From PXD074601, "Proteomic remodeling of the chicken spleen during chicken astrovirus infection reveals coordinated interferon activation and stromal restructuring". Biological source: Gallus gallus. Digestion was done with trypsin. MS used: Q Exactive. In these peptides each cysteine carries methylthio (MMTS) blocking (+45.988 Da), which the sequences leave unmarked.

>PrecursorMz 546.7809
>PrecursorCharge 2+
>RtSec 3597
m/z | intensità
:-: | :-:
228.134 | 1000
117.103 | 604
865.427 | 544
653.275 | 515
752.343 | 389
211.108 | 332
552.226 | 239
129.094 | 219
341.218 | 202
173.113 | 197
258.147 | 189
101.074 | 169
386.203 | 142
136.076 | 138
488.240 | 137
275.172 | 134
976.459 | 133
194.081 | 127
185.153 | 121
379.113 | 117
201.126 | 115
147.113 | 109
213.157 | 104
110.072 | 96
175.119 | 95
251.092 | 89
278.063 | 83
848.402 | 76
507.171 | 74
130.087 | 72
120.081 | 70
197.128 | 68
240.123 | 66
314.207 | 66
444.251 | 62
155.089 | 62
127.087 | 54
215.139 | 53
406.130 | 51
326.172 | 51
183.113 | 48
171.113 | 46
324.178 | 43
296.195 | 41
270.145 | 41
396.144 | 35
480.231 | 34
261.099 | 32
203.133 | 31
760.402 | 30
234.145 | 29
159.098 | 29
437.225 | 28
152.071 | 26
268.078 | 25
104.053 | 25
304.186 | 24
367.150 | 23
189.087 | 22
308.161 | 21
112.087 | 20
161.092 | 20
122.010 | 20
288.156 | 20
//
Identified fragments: 130.09: y1-NH3, 147.11: y1, 211.11: b2-NH3, 228.13: b2, 258.15: y2-NH3, 275.17: y2, 278.06: int. CQ, 296.20: int. LVT-H2O, 314.21: int. LVT, 341.22: b3, 379.11: int. TCQ, 386.20: y3-NH3, 488.24: y8-H2O++, 507.17: int. TCQQ, 552.23: y4, 653.28: y5, 752.34: y6, 848.40: y7-NH3, 865.43: y7, 976.46: y8-NH3
Top candidate: VQLVTCQQK, probability 0.99
PTMs: only the fixed ones | Calculated mass: 1091.5467 Da | Matched intensity: 58% | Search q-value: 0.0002 | Order not fixed by the main ion series: V1-Q2, C6-Q7